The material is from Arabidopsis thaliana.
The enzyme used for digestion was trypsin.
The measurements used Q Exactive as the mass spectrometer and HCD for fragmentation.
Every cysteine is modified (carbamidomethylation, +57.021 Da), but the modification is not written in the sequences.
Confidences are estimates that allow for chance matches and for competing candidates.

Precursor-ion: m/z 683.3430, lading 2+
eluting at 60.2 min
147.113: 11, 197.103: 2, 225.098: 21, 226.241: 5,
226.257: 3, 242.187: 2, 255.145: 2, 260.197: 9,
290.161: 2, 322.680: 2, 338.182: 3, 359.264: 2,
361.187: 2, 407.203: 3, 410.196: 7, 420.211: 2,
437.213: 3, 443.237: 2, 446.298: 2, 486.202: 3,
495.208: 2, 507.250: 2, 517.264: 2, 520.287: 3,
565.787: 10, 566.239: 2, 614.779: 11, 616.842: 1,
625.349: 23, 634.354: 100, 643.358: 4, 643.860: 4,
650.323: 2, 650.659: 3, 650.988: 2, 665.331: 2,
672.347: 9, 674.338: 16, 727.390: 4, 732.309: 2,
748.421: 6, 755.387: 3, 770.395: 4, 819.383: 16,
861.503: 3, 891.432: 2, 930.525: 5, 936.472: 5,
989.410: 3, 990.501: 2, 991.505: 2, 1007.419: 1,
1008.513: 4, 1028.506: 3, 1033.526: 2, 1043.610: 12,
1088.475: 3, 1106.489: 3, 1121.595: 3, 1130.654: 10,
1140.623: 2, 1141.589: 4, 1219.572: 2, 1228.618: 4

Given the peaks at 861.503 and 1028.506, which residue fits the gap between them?
The gap comes to 167.003. The residue that fits is serine (S) with phosphorylation, residue mass 166.998.

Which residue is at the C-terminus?
The residue is lysine (K).

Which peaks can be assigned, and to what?
y1+ +K 147.113, y2+ +L 260.197, y3+ +V 359.264, y4+ +S 446.298, y7+ +NST 748.421, y8+ +I 861.503, y9+ +S(+79.97) 1028.506, y10+ +L 1141.589, y11+ +S 1228.618, b2+ +HS 225.098, b3+ +L 338.182, b6+ +S(+79.97)IN 732.309, b9+ +STS 1007.419, b10+ +V 1106.489, b11+ +L 1219.572, y2-H2O+ 242.187, y9-H3PO4+ 930.525, y10-H3PO4+ 1043.610, b4-H3PO4+ 407.203, b5-H3PO4+ 520.287, b7-H3PO4++ 361.187, b9-H2O+ 989.410, b9-H2O++ 495.208, b10-H3PO4+ 1008.513, b10-H2O+ 1088.475, b11-H3PO4+ 1121.595, a2+ 197.103, precursor-H3PO4++ 634.354, precursor-H2O++ 674.338

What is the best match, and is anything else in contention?
HSLS(+79.97)INSTSVLK
Confidence in the match: secure